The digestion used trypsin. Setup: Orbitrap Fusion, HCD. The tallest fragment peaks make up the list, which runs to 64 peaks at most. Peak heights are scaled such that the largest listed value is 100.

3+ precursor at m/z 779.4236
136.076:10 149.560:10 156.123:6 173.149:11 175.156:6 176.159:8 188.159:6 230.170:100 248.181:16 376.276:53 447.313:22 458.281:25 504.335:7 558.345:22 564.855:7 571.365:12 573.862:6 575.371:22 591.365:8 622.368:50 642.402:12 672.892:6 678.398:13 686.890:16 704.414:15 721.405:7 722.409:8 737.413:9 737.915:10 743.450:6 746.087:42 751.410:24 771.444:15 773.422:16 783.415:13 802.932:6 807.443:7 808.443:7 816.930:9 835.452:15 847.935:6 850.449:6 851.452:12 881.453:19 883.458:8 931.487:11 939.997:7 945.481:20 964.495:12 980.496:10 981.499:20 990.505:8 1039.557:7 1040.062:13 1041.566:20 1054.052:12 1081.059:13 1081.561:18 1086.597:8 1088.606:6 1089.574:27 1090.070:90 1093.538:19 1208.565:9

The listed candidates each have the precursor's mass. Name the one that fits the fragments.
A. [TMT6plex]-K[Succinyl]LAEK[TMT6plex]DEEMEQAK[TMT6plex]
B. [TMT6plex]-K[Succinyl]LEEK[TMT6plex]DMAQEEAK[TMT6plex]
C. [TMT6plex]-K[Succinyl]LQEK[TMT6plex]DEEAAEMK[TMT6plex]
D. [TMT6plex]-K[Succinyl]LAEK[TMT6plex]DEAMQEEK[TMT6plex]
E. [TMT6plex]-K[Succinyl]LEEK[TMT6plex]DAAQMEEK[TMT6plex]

Option: A; peptide: [TMT6plex]-K[Succinyl]LAEK[TMT6plex]DEEMEQAK[TMT6plex]. Counting the matched b and y ions gives 23 for A, 7 for B, 5 for C, 16 for D and 8 for E.

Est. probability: 0.90
Peak identities:
| m/z | ion |
|---|---|
| 376.276 | y1 |
| 447.313 | y2 |
| 575.371 | y3 |
| 704.414 | y4 |
| 835.452 | y5 |
| 964.495 | y6 |
| 1093.538 | y7 |
| 1208.565 | y8 |
| 783.415 | y9 2+ |
| 847.935 | y10 2+ |
| 883.458 | y11 2+ |
| 939.997 | y12 2+ |
| 458.281 | b1 |
| 571.365 | b2 |
| 642.402 | b3 |
| 771.444 | b4 |
| 564.855 | b5 2+ |
| 622.368 | b6 2+ |
| 686.890 | b7 2+ |
| 751.410 | b8 2+ |
| 816.930 | b9 2+ |
| 881.453 | b10 2+ |
| 945.481 | b11 2+ |
| 558.345 | y3-NH3 |
| 931.487 | y12-NH3 2+ |
| 743.450 | a4 |
| 773.422 | prec-H2O 3+ |
| 230.170 | cleaved tag |